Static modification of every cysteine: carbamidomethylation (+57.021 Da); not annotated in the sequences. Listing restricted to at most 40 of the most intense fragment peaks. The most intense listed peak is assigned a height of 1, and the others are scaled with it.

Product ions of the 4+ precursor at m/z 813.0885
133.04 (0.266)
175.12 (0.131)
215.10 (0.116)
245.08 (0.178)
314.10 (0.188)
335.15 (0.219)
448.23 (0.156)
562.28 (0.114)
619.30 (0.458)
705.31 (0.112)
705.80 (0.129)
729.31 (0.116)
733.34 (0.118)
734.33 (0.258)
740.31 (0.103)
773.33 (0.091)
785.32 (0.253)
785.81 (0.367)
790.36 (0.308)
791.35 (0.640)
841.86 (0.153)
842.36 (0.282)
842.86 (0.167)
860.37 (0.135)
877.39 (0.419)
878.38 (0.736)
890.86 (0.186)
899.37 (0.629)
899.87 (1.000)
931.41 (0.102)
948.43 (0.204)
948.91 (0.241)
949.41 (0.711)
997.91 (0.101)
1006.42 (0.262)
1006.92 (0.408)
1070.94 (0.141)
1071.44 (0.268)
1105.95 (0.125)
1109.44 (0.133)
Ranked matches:
  CNHGFILSHNNDCIDVDECASGN(+0.98)GNLCR [90%]
Modifications: deamidation on N23 | Formula: C128H197N43O49S4 | Intensity explained: 83% | Backbone bonds with an ion: 17 of 27 | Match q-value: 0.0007 | Protein match: Fibrillin-1 (FBN1, P35555) | Protein positions: 1916-1943 | Order not fixed by the main ion series: C1-I6, L7-D12
Peak identities: a1+ = 133.04; y1+ = 175.12; int. DV = 215.10; int. DE = 245.08; y2+ = 335.15; y3+ = 448.23; y4+ = 562.28; y5+ = 619.30; b12++ = 705.31; b6+ = 729.31; y6+ = 734.33; b13++ = 785.32; b13++ 13C = 785.81; y7+ = 791.35; b14++ = 841.86; b14++ 13C = 842.36; y8-H2O+ = 860.37; y8+ = 878.38; b15-NH3++ = 890.86; b15++ = 899.37; b15++ 13C = 899.87; y9-H2O+ = 931.41; b16++ = 948.91; y9+ = 949.41; b17-NH3++ = 997.91; b17++ = 1006.42; b17++ 13C = 1006.92; b18++ = 1070.94; b18++ 13C = 1071.44; y10+ = 1109.44

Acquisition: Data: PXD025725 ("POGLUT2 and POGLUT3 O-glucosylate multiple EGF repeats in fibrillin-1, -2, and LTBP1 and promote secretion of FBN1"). Species of origin: Homo sapiens. Experimental condition: strain: HEK293T; material: recombinant protein purified from conditioned medium; genotype: POGLUT2 and POGLUT3 double knockout; protein: FBN1 C-terminal fragment. The enzyme used for digestion was trypsin. Run on Q Exactive, fragmented with HCD.